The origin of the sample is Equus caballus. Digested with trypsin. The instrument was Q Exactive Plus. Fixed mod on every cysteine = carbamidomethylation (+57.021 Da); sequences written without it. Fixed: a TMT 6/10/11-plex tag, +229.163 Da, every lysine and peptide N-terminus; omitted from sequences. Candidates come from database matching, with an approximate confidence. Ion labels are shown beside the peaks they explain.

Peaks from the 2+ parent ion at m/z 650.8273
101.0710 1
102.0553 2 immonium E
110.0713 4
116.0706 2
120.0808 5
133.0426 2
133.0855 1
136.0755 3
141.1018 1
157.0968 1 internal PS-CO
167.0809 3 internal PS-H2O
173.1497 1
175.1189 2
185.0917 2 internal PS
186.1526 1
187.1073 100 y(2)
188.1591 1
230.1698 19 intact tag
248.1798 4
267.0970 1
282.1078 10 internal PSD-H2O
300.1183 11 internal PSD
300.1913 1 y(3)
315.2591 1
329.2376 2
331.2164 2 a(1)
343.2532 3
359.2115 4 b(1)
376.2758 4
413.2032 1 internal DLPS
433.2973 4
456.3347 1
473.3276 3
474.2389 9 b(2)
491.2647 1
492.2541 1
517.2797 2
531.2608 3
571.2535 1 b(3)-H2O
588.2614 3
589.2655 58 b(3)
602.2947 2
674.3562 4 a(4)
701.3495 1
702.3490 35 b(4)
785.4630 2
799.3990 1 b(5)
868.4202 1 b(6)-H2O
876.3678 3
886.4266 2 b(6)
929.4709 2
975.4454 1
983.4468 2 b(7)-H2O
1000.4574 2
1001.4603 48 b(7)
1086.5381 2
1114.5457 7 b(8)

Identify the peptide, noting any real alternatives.
1. EDDLPSDLPA (secure)

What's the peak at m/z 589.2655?
m/z 589.2655 is assigned as b(3), that is, the first 3 residues (EDD), charge 1+.

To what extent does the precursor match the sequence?
Since the calculated m/z is 650.8271, the error works out to +0.3 ppm.

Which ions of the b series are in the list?
b1, b2, b3, b4, b5, b6, b7 and b8.